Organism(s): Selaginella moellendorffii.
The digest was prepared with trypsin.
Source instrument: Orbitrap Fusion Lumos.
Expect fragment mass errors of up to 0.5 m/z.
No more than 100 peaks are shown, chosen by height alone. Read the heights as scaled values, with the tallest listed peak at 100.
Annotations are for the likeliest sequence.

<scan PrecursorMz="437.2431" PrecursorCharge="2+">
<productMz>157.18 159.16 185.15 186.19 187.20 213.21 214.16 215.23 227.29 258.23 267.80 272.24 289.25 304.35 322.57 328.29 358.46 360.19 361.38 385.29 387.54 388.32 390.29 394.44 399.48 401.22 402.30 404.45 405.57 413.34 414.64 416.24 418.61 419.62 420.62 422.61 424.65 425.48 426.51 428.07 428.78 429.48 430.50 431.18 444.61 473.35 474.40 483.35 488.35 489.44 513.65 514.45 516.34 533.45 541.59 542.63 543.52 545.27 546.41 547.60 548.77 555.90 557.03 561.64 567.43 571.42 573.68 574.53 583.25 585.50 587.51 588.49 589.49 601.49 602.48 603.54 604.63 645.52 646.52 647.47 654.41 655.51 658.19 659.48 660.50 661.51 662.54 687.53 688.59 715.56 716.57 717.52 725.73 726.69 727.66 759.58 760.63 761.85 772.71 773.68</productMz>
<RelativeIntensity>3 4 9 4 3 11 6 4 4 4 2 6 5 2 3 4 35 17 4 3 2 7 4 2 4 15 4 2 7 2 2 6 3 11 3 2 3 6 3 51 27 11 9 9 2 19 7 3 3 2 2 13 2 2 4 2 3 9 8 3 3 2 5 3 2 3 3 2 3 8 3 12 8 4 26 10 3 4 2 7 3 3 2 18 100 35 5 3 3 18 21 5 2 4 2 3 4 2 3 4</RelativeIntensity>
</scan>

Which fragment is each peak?
y2 = 289.25, y3 = 360.19, y4 = 473.35, y5 = 602.48, y6 = 715.56, y6²⁺ = 358.46, b2 = 159.16, b4 = 401.22, b5 = 514.45, b6 = 585.50, b6-H2O = 567.43, precursor-H2O²⁺ = 428.07, y3+i = 361.38, b4+i = 402.30, y4+i = 474.40, y5+i = 603.54

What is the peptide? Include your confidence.
1) SALELANR (confidence 98%)

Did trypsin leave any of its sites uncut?
None present.

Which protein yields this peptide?
Macro domain-containing protein (SELMODRAFT_113024, D8SBP6), residues 152 to 159.

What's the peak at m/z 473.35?
m/z 473.35 is assigned as y4, that is, the last 4 residues (LANR), charge 1+.